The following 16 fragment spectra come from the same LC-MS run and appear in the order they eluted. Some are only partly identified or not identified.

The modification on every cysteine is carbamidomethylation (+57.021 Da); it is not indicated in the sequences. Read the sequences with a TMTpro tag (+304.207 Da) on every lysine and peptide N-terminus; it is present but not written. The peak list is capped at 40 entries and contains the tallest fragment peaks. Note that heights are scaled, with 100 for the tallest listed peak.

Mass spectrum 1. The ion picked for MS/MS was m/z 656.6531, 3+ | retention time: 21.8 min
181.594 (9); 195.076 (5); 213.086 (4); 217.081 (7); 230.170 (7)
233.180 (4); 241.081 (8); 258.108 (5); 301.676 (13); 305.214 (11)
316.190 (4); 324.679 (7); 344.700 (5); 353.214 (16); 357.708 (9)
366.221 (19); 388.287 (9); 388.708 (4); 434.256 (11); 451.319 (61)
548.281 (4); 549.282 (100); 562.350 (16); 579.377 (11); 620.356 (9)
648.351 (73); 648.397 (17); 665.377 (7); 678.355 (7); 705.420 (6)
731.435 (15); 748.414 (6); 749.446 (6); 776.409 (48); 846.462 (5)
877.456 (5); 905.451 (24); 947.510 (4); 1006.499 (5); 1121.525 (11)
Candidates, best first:
1. EDVQETDTS[+79.9663]QK - fairly confident, 85%
2. EDVQETDT[+79.9663]SQK - doubtful, 10%
Modified residues: phosphorylation on S9; Matched intensity: 71%; Backbone bonds with an ion: 9 of 10; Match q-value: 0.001; Measured neutral mass: 1966.937 Da
Fragment assignments, taking the likeliest candidate: 217.081 internal TD, 258.108 internal QE, 305.214 tag ion, 434.256 b1+, 451.319 y1+, 549.282 b2+, 562.350 y2-NH3+, 579.377 y2+, 620.356 a3+, 648.351 b3+, 648.397 y3-H3PO4+, 748.414 a4+, 749.446 y4-H3PO4+, 776.409 b4+, 877.456 a5+, 905.451 b5+, 1006.499 b6+, 1121.525 b7+

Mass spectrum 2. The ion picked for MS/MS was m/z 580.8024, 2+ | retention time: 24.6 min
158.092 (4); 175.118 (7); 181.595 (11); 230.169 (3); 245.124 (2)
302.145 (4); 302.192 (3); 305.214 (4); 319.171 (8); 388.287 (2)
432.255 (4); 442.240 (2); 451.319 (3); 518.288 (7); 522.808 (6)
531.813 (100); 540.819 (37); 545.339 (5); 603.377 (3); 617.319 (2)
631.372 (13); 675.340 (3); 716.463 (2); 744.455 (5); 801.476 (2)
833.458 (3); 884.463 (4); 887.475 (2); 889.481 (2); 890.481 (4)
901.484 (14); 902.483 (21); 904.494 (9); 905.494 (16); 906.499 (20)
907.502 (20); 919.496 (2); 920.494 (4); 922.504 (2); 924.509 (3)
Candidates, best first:
1. SGS[+79.9663]IIGSR - doubtful, 20%
2. S[+79.9663]GSIIGSR - doubtful, 10%
Measured neutral mass: 1159.590 Da
Fragment assignments, taking the likeliest candidate: 158.092 y1-NH3+, 175.118 y1+, 245.124 y2-NH3+, 302.145 y3-NH3+, 305.214 tag ion, 319.171 y3+, 432.255 y4+, 518.288 b3-H3PO4+, 531.813 precursor-H3PO4++, 545.339 y5+, 631.372 b4-H3PO4+, 744.455 b5-H3PO4+, 801.476 b6-H3PO4+

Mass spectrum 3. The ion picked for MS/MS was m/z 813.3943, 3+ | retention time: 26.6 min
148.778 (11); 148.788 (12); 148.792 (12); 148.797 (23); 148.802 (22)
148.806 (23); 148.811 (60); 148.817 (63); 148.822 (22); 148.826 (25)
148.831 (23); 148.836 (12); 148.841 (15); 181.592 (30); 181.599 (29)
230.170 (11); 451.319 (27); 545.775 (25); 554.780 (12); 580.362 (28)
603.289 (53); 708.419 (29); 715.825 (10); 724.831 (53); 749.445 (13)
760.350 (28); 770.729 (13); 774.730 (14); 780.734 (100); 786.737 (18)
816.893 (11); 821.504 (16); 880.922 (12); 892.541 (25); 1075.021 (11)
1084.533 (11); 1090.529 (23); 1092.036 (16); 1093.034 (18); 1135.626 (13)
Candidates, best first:
1. SS[+79.9663]SRAEAN[+0.9840]DQDAIQEK - leaning, 75%
Measured neutral mass: 2437.161 Da
Fragment assignments: 451.319 y1+, 545.775 b8-H3PO4++, 580.362 y2+, 603.289 b9-H3PO4++, 708.419 y3+, 724.831 b11-H3PO4++, 760.350 b12-H3PO4++, 780.734 precursor-H3PO4+++, 816.893 b13-H3PO4++, 821.504 y4+, 880.922 b14-H3PO4++, 892.541 y5+, 1135.626 y7+

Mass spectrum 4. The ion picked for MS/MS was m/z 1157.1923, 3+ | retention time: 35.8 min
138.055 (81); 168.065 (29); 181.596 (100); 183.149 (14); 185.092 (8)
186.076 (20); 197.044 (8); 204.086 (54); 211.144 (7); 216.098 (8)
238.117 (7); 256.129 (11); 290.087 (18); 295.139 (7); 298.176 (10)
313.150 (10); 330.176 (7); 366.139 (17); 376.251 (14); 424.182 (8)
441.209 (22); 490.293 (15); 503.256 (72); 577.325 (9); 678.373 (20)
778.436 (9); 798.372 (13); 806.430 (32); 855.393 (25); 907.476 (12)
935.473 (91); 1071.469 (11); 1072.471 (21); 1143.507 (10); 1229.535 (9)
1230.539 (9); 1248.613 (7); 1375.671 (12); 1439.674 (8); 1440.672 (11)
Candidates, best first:
1. ANSTQEPSQQPASSGASPLSASEGPES[+79.9663]PGSSR - fairly confident, 90%
Modified residues: phosphorylation on S27; Matched intensity: 52%; Backbone bonds with an ion: 8 of 31; Measured neutral mass: 3468.555 Da
Fragment assignments: 216.098 internal SGA, 238.117 internal PAS-H2O, 256.129 internal PAS, 295.139 internal PSQ-H2O, 298.176 internal SPL, 313.150 internal PSQ, 376.251 b1+, 441.209 internal PSQQ, 490.293 b2+, 503.256 y5+, 577.325 b3+, 678.373 b4+, 778.436 a5+, 798.372 y8-H3PO4+, 806.430 b5+, 855.393 y9-H3PO4+, 907.476 a6+, 935.473 b6+, 1071.469 y11-H3PO4+, 1229.535 y13-H3PO4+, 1230.539 y13-H3PO4+ isotope, 1375.671 b10+, 1439.674 y15-H3PO4+, 1440.672 y15-H3PO4+ isotope

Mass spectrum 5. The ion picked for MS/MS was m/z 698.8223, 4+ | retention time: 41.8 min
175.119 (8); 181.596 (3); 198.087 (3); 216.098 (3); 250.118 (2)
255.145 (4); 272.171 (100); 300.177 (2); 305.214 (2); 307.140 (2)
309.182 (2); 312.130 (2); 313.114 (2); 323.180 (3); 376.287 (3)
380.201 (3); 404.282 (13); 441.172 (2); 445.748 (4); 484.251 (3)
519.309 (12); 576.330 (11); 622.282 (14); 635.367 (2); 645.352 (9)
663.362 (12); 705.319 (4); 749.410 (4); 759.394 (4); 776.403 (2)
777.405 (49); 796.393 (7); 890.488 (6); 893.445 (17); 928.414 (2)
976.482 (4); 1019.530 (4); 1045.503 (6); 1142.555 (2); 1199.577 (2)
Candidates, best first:
1. VDGSNLEGGSQQGPST[+79.9663]PPNTPDPR via the M+1 peak - tentative, 60%
2. VDGSNLEGGSQ[+0.9840]QGPS[+79.9663]TPPNTPDPR - doubtful, 10%
3. VDGSNLEGGSQQ[+0.9840]GPS[+79.9663]TPPNTPDPR - doubtful, 10%
Measured neutral mass: 2791.260 Da (M+1 peak)
Fragment assignments, taking the likeliest candidate: 175.119 y1+, 198.087 internal SQ-H2O, 216.098 internal SQ, 255.145 y2-NH3+, 272.171 y2+, 305.214 tag ion, 376.287 a1+, 404.282 b1+, 484.251 y4+, 519.309 b2+, 576.330 b3+, 622.282 internal PPNTPD, 635.367 a4+, 645.352 b4-H2O+, 663.362 b4+, 749.410 a5+, 759.394 b5-H2O+, 777.405 b5+, 796.393 y7+, 890.488 b6+, 893.445 y8+, 976.482 y9-H3PO4+, 1019.530 b7+

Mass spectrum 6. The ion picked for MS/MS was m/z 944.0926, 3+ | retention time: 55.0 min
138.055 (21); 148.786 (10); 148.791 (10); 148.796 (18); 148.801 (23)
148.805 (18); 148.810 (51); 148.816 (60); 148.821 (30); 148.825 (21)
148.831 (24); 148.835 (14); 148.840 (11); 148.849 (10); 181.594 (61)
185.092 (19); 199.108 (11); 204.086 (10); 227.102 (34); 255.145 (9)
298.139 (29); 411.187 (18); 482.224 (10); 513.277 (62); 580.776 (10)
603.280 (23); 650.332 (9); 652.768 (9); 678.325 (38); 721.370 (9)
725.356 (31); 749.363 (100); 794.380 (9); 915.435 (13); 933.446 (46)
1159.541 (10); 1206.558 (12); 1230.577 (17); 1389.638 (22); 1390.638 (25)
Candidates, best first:
1. DQ[+0.9840]EAPSPEALPSPGQES[+79.9663]PDGPSPR - fairly confident, 90%
Modified residues: deamidation on Q2 and phosphorylation on S17; Matched intensity: 56%; Backbone bonds with an ion: 7 of 23; Measured neutral mass: 2829.256 Da
Fragment assignments: 185.092 internal PS, 199.108 internal PE-CO, 227.102 internal PE, 255.145 y2-NH3+, 298.139 internal EAP, 411.187 internal PSPE, 482.224 internal PSPEA, 513.277 y5+, 603.280 y12-H3PO4++, 650.332 a3+, 678.325 b3+, 721.370 a4+, 725.356 y7+, 749.363 b4+, 794.380 y8-H3PO4+, 915.435 b6-H2O+, 933.446 b6+, 1159.541 b8+, 1230.577 b9+, 1389.638 y14-H3PO4+, 1390.638 y14-H3PO4+ isotope

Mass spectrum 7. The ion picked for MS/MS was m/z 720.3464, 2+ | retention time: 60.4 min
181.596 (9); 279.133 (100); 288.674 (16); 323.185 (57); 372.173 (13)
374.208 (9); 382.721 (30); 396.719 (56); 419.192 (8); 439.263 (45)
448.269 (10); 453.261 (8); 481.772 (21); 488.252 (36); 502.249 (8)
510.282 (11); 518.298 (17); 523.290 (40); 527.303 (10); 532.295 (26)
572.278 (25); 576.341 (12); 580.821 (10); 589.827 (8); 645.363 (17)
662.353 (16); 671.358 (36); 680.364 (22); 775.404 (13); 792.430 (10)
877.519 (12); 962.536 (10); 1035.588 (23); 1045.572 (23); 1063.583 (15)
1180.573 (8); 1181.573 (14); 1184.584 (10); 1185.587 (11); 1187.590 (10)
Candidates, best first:
1. RDS[+79.9663]FIGTPY - confident, 99%
Modified residues: phosphorylation on S3; Matched intensity: 43%; Backbone bonds with an ion: 3 of 8; Measured neutral mass: 1438.678 Da
Fragment assignments: 279.133 y2+, 396.719 b4-H3PO4++, 419.192 y4-H2O+, 453.261 b5-H3PO4++, 481.772 b6-H3PO4++, 502.249 b5++, 532.295 b7-H3PO4++, 572.278 b7-H2O++, 576.341 b2+, 580.821 b8-H3PO4++, 645.363 b3-H3PO4+, 671.358 precursor-H3PO4++, 792.430 b4-H3PO4+, 962.536 b6-H3PO4+, 1063.583 b7-H3PO4+

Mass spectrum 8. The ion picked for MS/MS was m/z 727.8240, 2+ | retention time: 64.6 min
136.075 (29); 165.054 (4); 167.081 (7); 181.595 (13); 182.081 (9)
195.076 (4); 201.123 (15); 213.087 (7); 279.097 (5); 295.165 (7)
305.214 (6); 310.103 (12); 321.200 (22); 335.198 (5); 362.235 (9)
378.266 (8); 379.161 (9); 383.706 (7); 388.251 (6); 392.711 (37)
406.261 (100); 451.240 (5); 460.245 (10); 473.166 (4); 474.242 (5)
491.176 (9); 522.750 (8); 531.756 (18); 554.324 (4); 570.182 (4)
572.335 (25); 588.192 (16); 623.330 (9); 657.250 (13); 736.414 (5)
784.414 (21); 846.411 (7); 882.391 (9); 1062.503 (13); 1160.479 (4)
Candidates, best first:
1. TPS[+79.9663]PDYDLY - confident, 99%
Modified residues: phosphorylation on S3; Matched intensity: 49%; Backbone bonds with an ion: 4 of 8; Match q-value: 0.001; Measured neutral mass: 1453.633 Da
Fragment assignments: 136.075 imm. Y, 182.081 y1+, 213.087 internal PD, 279.097 internal DY, 295.165 y2+, 305.214 tag ion, 378.266 a1+, 406.261 b1+, 491.176 internal PDYD, 572.335 b3-H3PO4+, 784.414 b5-H3PO4+, 882.391 b5+, 1062.503 b7-H3PO4+, 1160.479 b7+

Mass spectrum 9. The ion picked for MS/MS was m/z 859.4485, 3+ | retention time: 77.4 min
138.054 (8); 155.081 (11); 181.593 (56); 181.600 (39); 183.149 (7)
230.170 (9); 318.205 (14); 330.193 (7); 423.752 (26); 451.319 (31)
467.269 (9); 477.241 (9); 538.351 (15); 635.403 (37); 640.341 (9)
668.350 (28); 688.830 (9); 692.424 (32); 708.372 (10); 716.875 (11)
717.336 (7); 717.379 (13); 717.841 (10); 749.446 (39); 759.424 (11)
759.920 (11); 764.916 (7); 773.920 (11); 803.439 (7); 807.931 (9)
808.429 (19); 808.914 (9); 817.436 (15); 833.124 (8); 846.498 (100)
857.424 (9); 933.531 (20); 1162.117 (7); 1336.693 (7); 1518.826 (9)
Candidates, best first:
1. RES[+79.9663]LTSFGNGPLSPGGPSK - leaning, 75%
2. RESLTS[+79.9663]FGNGPLSPGGPSK - doubtful, 15%
3. RESLT[+79.9663]SFGNGPLSPGGPSK - doubtful, 5%
Measured neutral mass: 2575.324 Da
Fragment assignments, taking the likeliest candidate: 155.081 internal GP, 318.205 y3++, 330.193 b3-H3PO4++, 423.752 y6++, 451.319 y1+, 467.269 y7++, 477.241 b5-H2O++, 538.351 y2+, 635.403 y3+, 668.350 b10-H3PO4++, 688.830 b9++, 692.424 y4+, 716.875 b11-H3PO4++, 717.336 b10++, 717.379 b11-H3PO4++ isotope, 717.841 b10++ isotope, 749.446 y5+, 759.920 y13++, 846.498 y6+, 933.531 y7+, 1518.826 y13+

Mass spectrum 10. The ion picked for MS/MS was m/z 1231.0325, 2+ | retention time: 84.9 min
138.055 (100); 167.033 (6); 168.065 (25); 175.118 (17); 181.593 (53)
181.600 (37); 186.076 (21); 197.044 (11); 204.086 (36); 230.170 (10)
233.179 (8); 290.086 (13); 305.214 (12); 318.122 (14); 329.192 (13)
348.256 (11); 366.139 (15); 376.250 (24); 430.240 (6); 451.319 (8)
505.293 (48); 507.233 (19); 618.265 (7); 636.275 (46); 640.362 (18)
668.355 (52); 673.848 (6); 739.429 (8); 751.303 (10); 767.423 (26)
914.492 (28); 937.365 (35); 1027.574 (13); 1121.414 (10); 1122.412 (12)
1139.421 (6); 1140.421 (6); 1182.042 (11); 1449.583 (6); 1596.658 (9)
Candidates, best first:
1. AEYVFIVDS[+79.9663]DGEDEATCR via the M+1 peak - confident, 99%
Modified residues: phosphorylation on S9; Matched intensity: 50%; Backbone bonds with an ion: 11 of 17; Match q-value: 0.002; Measured neutral mass: 2460.050 Da (M+1 peak)
Fragment assignments: 175.118 y1+, 305.214 tag ion, 318.122 y2-NH3+, 348.256 a1+, 376.250 b1+, 505.293 b2+, 507.233 y4+, 618.265 y5-H2O+, 636.275 y5+, 640.362 a3+, 668.355 b3+, 739.429 a4+, 751.303 y6+, 767.423 b4+, 914.492 b5+, 937.365 y8+, 1027.574 b6+, 1121.414 y10-H3PO4+, 1122.412 y10-H3PO4+ isotope

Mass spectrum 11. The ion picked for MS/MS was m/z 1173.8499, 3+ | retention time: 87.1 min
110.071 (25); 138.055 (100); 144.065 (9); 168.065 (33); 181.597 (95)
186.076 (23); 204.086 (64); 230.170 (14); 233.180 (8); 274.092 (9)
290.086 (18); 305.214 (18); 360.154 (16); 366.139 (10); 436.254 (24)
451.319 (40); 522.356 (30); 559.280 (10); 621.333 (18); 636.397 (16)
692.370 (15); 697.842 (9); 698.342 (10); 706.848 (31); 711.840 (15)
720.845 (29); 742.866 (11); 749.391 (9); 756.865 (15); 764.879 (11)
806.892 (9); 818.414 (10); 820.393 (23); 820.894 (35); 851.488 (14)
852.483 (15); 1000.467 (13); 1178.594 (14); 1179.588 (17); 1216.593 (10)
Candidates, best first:
1. MGQAGST[+79.9663]IS[+79.9663]N[+0.9840]SHAQPFDFPDDSQNAK - tentative, 50%
2. MGQAGST[+79.9663]IS[+79.9663]NSHAQ[+0.9840]PFDFPDDSQNAK - doubtful, 10%
3. MGQAGS[+79.9663]TISNS[+79.9663]HAQPFDFPDDSQNAK via the M+1 peak - doubtful, 10%
4. MGQAGS[+79.9663]TIS[+79.9663]NSHAQPFDFPDDSQNAK via the M+1 peak - doubtful, 5%
Measured neutral mass: 3518.528 Da
Fragment assignments, taking the likeliest candidate: 110.071 imm. H, 305.214 tag ion, 360.154 internal PFD, 436.254 b1+, 451.319 y1+, 522.356 y2+, 621.333 b3+, 636.397 y3+, 692.370 b4+, 711.840 y10-H2O++, 720.845 y10++, 749.391 b5+, 818.414 b6-H2O+, 851.488 y5+, 1178.594 y8+, 1179.588 y8+ isotope

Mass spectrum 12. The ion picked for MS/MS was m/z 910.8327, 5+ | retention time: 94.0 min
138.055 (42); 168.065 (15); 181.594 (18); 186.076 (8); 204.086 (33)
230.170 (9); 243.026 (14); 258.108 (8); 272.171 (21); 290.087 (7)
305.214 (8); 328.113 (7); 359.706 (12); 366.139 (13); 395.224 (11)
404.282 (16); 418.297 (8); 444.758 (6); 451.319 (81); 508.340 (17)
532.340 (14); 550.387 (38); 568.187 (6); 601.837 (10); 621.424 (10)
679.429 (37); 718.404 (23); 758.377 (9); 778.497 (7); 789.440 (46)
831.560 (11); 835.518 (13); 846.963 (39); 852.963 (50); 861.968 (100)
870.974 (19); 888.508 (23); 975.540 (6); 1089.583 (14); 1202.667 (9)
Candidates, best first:
1. VQGEAVSNIQENTQT[+79.9663]PTVQEESEEEEVDETGVEVK via the M+1 peak - doubtful, 35%
2. VQGEAVSNIQENTQTPTVQEESEEEEVDET[+79.9663]GVEVK via the M+1 peak - doubtful, 20%
3. VQGEAVSNIQENTQTPTVQEES[+79.9663]EEEEVDETGVEVK via the M+1 peak - doubtful, 15%
4. VQGEAVSNIQENT[+79.9663]QTPTVQEESEEEEVDETGVEVK via the M+1 peak - doubtful, 10%
Measured neutral mass: 4549.127 Da (M+1 peak)
Fragment assignments, taking the likeliest candidate: 258.108 internal GEA, 305.214 tag ion, 404.282 b1+, 451.319 y1+, 532.340 b2+, 550.387 y2+, 679.429 y3+, 718.404 b4+, 778.497 y4+, 789.440 b5+, 835.518 y5+, 888.508 b6+, 975.540 b7+, 1089.583 b8+, 1202.667 b9+

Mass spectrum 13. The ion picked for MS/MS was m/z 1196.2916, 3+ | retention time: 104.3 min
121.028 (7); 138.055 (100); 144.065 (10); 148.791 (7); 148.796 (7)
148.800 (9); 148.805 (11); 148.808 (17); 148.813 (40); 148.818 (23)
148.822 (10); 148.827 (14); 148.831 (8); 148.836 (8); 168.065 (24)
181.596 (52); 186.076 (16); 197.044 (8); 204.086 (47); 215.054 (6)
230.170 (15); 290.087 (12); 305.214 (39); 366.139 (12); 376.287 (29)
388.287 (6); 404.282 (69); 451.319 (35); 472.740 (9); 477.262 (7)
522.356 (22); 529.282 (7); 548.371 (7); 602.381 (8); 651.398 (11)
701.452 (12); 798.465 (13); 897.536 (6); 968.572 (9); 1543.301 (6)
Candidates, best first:
1. VPTVPPRPGSSLSGSIENLES[+79.9663]EAVFEAK via the M+1 peak - tentative, 40%
2. VPTVPPRPGSSLS[+79.9663]GSIENLESEAVFEAK via the M+1 peak - doubtful, 15%
3. VPTVPPRPGSSLSGS[+79.9663]IENLESEAVFEAK via the M+1 peak - doubtful, 15%
4. VPTVPPRPGSS[+79.9663]LSGSIENLESEAVFEAK via the M+1 peak - doubtful, 10%
Measured neutral mass: 3585.853 Da (M+1 peak)
Fragment assignments, taking the likeliest candidate: 305.214 tag ion, 376.287 a1+, 404.282 b1+, 451.319 y1+, 522.356 y2+, 602.381 b3+, 651.398 y3+, 701.452 b4+, 798.465 y4+, 897.536 y5+, 968.572 y6+

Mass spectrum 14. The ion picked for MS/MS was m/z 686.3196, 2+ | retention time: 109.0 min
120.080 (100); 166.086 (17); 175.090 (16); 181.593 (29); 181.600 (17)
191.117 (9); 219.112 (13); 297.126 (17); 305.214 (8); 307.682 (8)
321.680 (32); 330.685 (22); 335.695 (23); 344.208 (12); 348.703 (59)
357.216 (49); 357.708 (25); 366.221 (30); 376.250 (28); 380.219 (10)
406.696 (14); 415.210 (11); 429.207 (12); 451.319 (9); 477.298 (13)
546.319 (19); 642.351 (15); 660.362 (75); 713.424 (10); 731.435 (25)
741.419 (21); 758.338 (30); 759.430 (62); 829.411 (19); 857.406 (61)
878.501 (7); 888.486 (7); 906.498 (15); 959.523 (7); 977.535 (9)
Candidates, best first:
1. ATS[+79.9663]NVFAMF - confident, 98%
Modified residues: phosphorylation on S3; Matched intensity: 51%; Backbone bonds with an ion: 6 of 8; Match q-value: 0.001; Measured neutral mass: 1370.625 Da
Fragment assignments: 120.080 imm. F, 166.086 y1+, 191.117 internal FA-CO, 219.112 internal FA, 297.126 y2+, 305.214 tag ion, 376.250 b1+, 477.298 b2+, 546.319 b3-H3PO4+, 660.362 b4-H3PO4+, 758.338 b4+, 759.430 b5-H3PO4+, 829.411 a5+, 857.406 b5+, 906.498 b6-H3PO4+, 977.535 b7-H3PO4+

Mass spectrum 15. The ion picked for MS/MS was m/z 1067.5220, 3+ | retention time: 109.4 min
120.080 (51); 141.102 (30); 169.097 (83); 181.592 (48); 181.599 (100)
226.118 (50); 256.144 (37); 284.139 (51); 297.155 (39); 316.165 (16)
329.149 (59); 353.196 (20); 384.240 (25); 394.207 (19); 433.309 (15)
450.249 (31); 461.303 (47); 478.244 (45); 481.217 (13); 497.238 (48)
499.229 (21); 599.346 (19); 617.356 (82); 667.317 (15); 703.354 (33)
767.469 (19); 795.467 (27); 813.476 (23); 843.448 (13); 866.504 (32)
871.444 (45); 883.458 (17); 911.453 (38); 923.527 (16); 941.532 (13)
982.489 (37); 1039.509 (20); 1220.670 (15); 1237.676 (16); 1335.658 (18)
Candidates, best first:
1. GVSS[+79.9663]PVAGPAQPPPWPQPAPWSQPAFY - fairly confident, 85%
2. GVS[+79.9663]SPVAGPAQPPPWPQPAPWSQPAFY - doubtful, 5%
Modified residues: phosphorylation on S4; Matched intensity: 54%; Backbone bonds with an ion: 7 of 26; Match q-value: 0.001; Measured neutral mass: 3199.544 Da
Fragment assignments, taking the likeliest candidate: 120.080 imm. F, 226.118 internal AGP, 297.155 internal PAQ, 316.165 internal PAF, 329.149 y2+, 394.207 internal PAQP, 433.309 a2+, 461.303 b2+, 478.244 internal PPPW, 497.238 y4+, 499.229 internal PWSQ, 617.356 b4-H3PO4+, 667.317 internal PAPWSQ, 703.354 internal PPPWPQ, 813.476 b6-H3PO4+, 883.458 a6+, 911.453 b6+, 941.532 b8-H3PO4+, 982.489 b7+, 1039.509 b8+, 1237.676 b11-H3PO4+, 1335.658 b11+

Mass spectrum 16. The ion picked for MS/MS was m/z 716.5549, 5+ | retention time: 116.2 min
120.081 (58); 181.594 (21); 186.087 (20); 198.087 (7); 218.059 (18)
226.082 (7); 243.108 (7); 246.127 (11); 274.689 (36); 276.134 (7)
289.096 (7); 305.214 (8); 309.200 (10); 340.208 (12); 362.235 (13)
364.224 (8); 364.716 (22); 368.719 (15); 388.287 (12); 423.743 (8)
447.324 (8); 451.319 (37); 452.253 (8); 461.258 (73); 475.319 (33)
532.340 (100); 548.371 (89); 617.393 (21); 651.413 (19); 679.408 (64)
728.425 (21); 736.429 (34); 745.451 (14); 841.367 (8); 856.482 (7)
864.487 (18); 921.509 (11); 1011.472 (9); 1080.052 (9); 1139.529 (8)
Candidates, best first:
1. GIGFGQGAGCLSTDTGEHLGLQFQQS[+79.9663]PK - fairly confident, 90%
Modified residues: phosphorylation on S26; Matched intensity: 71%; Backbone bonds with an ion: 9 of 27; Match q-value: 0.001; Measured neutral mass: 3577.738 Da
Fragment assignments: 120.081 imm. F, 186.087 internal GQ, 218.059 internal GC, 243.108 internal GQG, 274.689 y2++, 276.134 internal QF, 289.096 internal AGC, 305.214 tag ion, 309.200 y3-H3PO4++, 362.235 b1+, 447.324 a2+, 451.319 y1+, 475.319 b2+, 532.340 b3+, 548.371 y2+, 617.393 y3-H3PO4+, 651.413 a4+, 679.408 b4+, 736.429 b5+, 745.451 y4-H3PO4+, 864.487 b6+, 921.509 b7+, 1080.052 y17-H3PO4++

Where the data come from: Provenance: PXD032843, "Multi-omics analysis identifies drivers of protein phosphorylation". The specimen is from Mus musculus. The study asks which genetic factors drive protein phosphorylation across genetically diverse mice. Heart, kidney and liver from one male and one female mouse of each of 58 Collaborative Cross strains were profiled for proteins, phosphopeptides and transcripts. Phosphorylation QTL were mapped and mediation analysis identified kinases and other regulators. Each run is a TMT multiplex of many mice. Cleaved with trypsin. Peptides were fragmented with HCD.